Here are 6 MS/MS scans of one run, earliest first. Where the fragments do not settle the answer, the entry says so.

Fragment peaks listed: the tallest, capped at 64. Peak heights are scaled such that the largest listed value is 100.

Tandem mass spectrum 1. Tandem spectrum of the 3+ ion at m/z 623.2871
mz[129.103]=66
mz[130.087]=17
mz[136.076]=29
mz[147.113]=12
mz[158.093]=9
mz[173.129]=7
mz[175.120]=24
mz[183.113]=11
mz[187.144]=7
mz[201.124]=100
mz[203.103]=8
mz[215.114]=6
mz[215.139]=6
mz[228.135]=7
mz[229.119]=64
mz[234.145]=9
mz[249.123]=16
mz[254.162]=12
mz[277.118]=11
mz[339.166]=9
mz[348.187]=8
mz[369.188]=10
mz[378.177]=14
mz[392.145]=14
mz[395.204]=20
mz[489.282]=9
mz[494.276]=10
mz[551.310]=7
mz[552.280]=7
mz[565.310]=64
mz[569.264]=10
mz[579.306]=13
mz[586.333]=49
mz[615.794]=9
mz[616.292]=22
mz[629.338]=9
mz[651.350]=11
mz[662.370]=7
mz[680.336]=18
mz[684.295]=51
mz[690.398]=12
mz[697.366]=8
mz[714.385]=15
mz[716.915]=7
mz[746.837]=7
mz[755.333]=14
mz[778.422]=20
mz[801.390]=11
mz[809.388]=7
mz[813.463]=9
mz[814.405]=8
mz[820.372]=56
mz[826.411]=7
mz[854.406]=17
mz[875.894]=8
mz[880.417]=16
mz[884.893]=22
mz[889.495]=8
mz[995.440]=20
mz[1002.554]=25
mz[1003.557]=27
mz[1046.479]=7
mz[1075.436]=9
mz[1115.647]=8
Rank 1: VEFEDPRDAEDAVYGR (prob. 0.99)
Neutral mass: 1866.839 Da | Residues the ladder does not order: E4-R7, A9-E10, Y14-G15
What each peak is: [(201.12, "a2"), (565.31, "y5"), (229.12, "b2"), (820.37, "y14(2+)"), (684.30, "internal PRDAED"), (136.08, "immonium Y"), (175.12, "y1"), (616.29, "y11-17(2+)"), (884.89, "y15(2+)"), (395.20, "y3"), (995.44, "y9"), (680.34, "y6"), (249.12, "internal EF-28"), (880.42, "y8"), (378.18, "y3-17"), (392.15, "internal FED"), (254.16, "internal PR"), (277.12, "internal EF"), (569.26, "internal PRDAE"), (369.19, "internal DPR"), (494.28, "y4"), (615.79, "y11-18(2+)"), (158.09, "y1-17"), (875.89, "y15-18(2+)"), (746.84, "y13(2+)"), (215.11, "y2-17")]

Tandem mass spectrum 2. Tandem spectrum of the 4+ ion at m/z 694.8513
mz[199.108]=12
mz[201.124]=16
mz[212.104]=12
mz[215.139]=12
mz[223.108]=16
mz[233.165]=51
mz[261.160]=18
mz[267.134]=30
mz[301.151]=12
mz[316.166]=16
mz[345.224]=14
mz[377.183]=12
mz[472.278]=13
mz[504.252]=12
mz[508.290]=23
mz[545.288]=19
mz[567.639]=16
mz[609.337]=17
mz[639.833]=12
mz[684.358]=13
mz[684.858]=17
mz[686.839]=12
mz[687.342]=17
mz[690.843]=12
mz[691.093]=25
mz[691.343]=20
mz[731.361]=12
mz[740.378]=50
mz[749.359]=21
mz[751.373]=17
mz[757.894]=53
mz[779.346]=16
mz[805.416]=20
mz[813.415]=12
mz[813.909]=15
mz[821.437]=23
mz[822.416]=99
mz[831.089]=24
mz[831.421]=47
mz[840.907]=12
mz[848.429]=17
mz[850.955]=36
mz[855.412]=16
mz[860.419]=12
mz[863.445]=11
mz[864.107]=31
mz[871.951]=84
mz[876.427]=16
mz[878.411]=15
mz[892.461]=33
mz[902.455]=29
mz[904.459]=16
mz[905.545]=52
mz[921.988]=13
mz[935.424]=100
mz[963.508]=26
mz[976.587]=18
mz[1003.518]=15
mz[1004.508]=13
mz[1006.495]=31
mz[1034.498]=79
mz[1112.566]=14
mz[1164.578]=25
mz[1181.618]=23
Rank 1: ADVYRDGTGVVEFVRKEDMTYAVR (prob. 0.99)
Neutral mass: 2775.376 Da | Residues the ladder does not order: R5-T8, V14-E17, A22-R24
What each peak is: [(935.42, "b9"), (822.42, "y13(2+)"), (871.95, "y14(2+)"), (1034.50, "b10"), (757.89, "y12(2+)"), (740.38, "y6"), (831.42, "y21(3+) iso1"), (864.11, "y22(3+)"), (1006.50, "a10"), (902.46, "y23(3+)"), (1164.58, "y20(2+)"), (831.09, "y21(3+)"), (508.29, "y4"), (684.86, "y11(2+) iso1"), (609.34, "y5"), (855.41, "y7"), (878.41, "b8"), (813.91, "y13-17(2+)"), (345.22, "y3"), (684.36, "y11(2+)"), (813.42, "y13-18(2+)"), (863.45, "y14-17(2+)")]

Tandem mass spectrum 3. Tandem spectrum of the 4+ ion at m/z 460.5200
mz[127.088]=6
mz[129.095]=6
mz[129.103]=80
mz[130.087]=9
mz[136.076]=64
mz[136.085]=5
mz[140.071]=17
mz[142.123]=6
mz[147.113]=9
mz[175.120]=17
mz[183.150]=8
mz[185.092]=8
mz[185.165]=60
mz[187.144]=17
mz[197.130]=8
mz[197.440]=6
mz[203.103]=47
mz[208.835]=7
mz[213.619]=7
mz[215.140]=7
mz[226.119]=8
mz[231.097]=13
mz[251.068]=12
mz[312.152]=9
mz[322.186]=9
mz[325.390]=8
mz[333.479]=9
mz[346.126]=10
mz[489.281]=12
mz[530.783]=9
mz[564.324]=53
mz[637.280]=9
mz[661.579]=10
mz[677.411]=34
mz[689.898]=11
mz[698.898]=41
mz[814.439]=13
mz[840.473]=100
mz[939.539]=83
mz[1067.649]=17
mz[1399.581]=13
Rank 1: VLTEDTLKVYLNKFR (prob. 0.90)
Neutral mass: 1838.051 Da | Residues the ladder does not order: V1-E4, D5-L7, N12-K13
What each peak is: [(840.47, "y6"), (939.54, "y7"), (136.08, "immonium Y"), (185.17, "a2"), (564.32, "y4"), (203.10, "internal TE-28"), (698.90, "y11(2+)"), (677.41, "y5"), (187.14, "internal LT-28"), (175.12, "y1"), (1067.65, "y8"), (231.10, "internal TE"), (689.90, "y11-18(2+)"), (346.13, "internal TED"), (322.19, "y2"), (197.13, "internal LT-18"), (215.14, "internal LT")]

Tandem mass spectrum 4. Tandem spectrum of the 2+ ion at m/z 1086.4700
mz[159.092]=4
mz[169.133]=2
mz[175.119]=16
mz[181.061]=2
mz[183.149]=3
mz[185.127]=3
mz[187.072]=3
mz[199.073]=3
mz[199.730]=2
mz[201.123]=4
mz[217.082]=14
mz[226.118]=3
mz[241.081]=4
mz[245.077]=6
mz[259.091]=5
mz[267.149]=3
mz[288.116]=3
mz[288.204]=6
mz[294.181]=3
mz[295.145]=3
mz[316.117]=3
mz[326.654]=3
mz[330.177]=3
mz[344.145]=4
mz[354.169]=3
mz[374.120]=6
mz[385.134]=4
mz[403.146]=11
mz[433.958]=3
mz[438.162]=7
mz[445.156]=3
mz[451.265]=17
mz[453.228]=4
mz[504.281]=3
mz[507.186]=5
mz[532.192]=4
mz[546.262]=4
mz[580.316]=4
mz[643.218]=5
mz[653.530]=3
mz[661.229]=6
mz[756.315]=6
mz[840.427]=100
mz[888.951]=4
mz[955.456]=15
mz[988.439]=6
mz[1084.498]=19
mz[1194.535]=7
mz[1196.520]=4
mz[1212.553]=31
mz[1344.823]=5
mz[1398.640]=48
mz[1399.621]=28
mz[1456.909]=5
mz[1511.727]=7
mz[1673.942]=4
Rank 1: TDADEELWQEDPYEYIR (prob. 0.90)
Neutral mass: 2170.925 Da | Residues the ladder does not order: T1-D2, P12-Y13
What each peak is: [(840.43, "y6"), (1398.64, "y10"), (1212.55, "y9"), (1084.50, "y8"), (451.27, "y3"), (175.12, "y1"), (955.46, "y7"), (217.08, "b2"), (403.15, "b4"), (1511.73, "y11"), (1194.54, "y9-18"), (245.08, "internal DE"), (374.12, "internal DEE"), (661.23, "b6"), (288.20, "y2"), (756.32, "b7-18"), (643.22, "b6-18"), (259.09, "internal EE"), (580.32, "y4"), (385.13, "b4-18"), (159.09, "immonium W"), (532.19, "b5"), (241.08, "internal EE-18"), (445.16, "internal ADEE"), (187.07, "internal DA"), (288.12, "b3"), (316.12, "internal ADE"), (199.07, "b2-18")]

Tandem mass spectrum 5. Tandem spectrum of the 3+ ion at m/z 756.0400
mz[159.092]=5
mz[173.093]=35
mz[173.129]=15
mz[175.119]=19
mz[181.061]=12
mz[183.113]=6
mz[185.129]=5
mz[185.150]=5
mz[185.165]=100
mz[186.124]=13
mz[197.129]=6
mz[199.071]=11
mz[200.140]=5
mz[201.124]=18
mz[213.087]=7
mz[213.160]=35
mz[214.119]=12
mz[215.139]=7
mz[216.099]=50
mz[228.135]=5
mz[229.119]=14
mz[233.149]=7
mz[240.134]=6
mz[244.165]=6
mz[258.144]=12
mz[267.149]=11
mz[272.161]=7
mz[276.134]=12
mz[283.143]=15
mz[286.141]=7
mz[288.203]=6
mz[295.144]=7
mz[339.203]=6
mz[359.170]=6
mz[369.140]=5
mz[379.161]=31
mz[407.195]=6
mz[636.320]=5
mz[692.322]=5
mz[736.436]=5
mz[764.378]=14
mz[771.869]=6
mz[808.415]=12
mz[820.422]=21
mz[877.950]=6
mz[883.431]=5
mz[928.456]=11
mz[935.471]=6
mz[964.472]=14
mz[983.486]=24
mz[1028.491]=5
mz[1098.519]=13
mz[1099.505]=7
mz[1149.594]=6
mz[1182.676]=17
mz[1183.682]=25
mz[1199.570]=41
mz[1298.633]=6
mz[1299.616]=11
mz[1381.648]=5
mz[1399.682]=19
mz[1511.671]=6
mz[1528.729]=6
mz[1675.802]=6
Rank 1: LVSQYFQTVTDYGKDLMEK at M+1 (prob. 0.35) / LVSQYFQ(deam)TVTDYGKDLMEK (prob. 0.35) / LVSQ(deam)YFQTVTDYGKDLMEK (prob. 0.20)
Neutral mass: 2265.098 Da (M+1 peak)
What each peak is, assuming the first: [(185.17, "a2"), (1199.57, "y10"), (213.16, "b2"), (379.16, "internal SQY"), (983.49, "y8"), (820.42, "y7"), (1399.68, "y12"), (764.38, "y13(2+)"), (1098.52, "y9"), (258.14, "y2-18"), (407.20, "y3"), (1149.59, "b10-18"), (1298.63, "y11"), (1381.65, "y12-18")]

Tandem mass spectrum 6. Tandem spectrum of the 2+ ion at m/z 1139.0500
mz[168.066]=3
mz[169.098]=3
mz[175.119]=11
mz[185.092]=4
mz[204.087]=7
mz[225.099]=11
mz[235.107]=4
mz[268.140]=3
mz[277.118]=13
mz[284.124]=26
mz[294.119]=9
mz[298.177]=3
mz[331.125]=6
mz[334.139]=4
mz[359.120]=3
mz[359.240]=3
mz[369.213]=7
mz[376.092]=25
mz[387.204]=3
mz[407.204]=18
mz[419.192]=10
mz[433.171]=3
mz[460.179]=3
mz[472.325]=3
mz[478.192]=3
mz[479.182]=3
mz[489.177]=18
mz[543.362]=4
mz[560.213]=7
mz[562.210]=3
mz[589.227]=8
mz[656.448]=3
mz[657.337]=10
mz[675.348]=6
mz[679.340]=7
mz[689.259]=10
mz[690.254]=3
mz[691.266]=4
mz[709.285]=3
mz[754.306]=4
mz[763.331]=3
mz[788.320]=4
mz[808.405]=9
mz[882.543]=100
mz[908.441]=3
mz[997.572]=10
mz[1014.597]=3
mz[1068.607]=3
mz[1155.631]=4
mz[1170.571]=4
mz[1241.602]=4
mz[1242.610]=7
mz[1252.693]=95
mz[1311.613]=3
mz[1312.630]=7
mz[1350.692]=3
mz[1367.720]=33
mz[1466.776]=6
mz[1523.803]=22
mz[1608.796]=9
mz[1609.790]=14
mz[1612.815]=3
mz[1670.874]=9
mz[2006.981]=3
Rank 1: GASDFEFGVDPSADPELALALR (prob. 0.90)
Neutral mass: 2276.085 Da | Residues the ladder does not order: G1-D4, P15-E16, A20-L21
What each peak is: [(882.54, "y8"), (1252.69, "y12"), (1367.72, "y13"), (284.12, "internal ADP"), (1523.80, "y15"), (277.12, "internal FE"), (175.12, "y1"), (997.57, "y9"), (419.19, "internal FGVD"), (1670.87, "y16"), (589.23, "b6-18"), (1466.78, "y14"), (331.13, "b4"), (185.09, "internal PS"), (754.31, "b7"), (1155.63, "y11"), (334.14, "internal EFG"), (543.36, "y5"), (656.45, "y6"), (1068.61, "y10"), (472.33, "y4"), (359.24, "y3"), (1350.69, "y13-17"), (478.19, "b5"), (460.18, "b5-18"), (479.18, "internal SDFE")]

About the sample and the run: This sample is of Homo sapiens origin. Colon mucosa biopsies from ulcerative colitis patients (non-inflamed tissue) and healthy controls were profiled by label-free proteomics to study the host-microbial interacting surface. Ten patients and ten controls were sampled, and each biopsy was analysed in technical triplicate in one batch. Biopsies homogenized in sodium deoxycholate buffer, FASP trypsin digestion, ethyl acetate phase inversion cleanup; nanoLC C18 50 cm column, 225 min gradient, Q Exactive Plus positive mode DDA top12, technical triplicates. The fragmentation method was HCD.